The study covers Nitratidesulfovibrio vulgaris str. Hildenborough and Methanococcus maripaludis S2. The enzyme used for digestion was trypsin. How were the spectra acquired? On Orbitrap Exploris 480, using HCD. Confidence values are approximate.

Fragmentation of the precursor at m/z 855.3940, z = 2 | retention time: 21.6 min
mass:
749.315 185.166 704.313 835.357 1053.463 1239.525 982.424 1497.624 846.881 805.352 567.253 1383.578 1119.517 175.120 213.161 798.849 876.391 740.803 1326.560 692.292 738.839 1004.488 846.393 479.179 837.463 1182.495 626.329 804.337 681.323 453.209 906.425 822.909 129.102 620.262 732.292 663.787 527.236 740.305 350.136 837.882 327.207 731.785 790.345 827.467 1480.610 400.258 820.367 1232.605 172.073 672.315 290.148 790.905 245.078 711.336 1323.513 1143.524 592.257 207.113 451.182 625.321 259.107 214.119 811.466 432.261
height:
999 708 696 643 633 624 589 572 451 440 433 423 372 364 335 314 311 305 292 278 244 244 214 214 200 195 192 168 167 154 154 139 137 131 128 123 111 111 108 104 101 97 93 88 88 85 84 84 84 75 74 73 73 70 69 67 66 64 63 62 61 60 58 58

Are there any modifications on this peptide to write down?
Modifications to report: none.

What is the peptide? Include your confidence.
LVNGSGEAFMHNYDR
Certainty: 0.99
Alternative assignments: none close

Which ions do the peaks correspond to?
m/z 172.073: internal NG
m/z 175.120: y1
m/z 185.166: a2
m/z 213.161: b2
m/z 214.119: internal VN
m/z 259.107: internal NGS
m/z 290.148: y2
m/z 327.207: b3
m/z 453.209: y3
m/z 527.236: y8²⁺
m/z 567.253: y4
m/z 620.262: y10²⁺
m/z 663.787: y11²⁺
m/z 692.292: y12²⁺
m/z 704.313: y5
m/z 711.336: b8-NH3
m/z 740.305: y13-H2O²⁺
m/z 740.803: y13-NH3²⁺
m/z 749.315: y13²⁺
m/z 790.345: y14-NH3²⁺
m/z 798.849: y14²⁺
m/z 835.357: y6
m/z 846.393: precursor-H2O²⁺
m/z 846.881: precursor-NH3²⁺
m/z 982.424: y7
m/z 1053.463: y8
m/z 1143.524: b11
m/z 1182.495: y9
m/z 1239.525: y10
m/z 1326.560: y11
m/z 1383.578: y12
m/z 1480.610: y13-NH3
m/z 1497.624: y13

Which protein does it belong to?
L-aspartate oxidase (nadB, Q72B29, Nitratidesulfovibrio vulgaris), residues 275 to 289.

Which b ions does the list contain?
b2, b3 and b11.